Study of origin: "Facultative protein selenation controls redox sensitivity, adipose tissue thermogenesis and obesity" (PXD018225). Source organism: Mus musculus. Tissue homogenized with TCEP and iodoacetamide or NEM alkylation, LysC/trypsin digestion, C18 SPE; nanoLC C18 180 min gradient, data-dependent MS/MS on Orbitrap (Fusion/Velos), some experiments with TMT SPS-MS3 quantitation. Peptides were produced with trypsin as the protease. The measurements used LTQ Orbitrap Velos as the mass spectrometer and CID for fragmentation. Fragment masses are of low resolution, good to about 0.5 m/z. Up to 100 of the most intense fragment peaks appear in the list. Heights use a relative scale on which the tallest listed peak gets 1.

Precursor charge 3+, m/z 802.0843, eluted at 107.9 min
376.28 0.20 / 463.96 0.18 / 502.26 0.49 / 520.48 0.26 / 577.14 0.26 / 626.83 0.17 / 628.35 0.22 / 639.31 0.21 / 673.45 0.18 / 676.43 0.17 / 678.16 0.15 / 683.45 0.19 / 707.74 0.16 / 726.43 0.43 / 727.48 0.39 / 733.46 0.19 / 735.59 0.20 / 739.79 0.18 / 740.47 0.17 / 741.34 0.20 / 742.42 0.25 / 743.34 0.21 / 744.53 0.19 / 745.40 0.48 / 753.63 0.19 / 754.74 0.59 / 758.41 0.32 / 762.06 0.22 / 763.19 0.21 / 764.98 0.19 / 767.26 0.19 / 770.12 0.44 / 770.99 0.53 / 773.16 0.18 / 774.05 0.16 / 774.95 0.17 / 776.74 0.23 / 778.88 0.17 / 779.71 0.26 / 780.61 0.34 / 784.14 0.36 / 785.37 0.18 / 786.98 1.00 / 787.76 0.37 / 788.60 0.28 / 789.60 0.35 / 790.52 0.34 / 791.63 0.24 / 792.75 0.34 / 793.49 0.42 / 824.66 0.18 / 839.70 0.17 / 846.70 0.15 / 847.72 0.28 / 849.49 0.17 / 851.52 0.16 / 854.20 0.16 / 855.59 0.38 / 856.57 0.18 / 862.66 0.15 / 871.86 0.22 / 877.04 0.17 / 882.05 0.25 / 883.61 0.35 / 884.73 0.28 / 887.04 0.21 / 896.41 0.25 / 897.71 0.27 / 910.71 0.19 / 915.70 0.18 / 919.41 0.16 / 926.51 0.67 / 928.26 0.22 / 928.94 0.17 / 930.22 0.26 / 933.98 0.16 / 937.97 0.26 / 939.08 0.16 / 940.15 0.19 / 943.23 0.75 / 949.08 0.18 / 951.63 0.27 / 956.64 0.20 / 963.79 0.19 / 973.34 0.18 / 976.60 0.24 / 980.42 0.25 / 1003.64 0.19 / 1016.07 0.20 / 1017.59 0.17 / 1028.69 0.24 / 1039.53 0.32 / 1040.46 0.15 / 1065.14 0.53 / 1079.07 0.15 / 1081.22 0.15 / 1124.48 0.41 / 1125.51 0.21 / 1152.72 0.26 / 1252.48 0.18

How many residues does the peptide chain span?
Its length is 18 residues.

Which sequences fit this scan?
[TMT6plex]-VC[Nethylmaleimide]NALALLQC[Nethylmaleimide]VASHPETR [near certain]

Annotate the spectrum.
y4 502.26 | y10^2+ 626.83 | y5 639.31 | y11^2+ 683.45 | y6 726.43 | y12^2+ 739.79 | b4 742.42 | b10^2+ 754.74 | b5 855.59 | b5 13C 856.57 | b13^2+ 883.61 | y8 896.41 | b6 926.51 | b7 1039.53 | b7 13C 1040.46 | b16^2+ 1065.14 | y9 1124.48 | y9 13C 1125.51 | b8 1152.72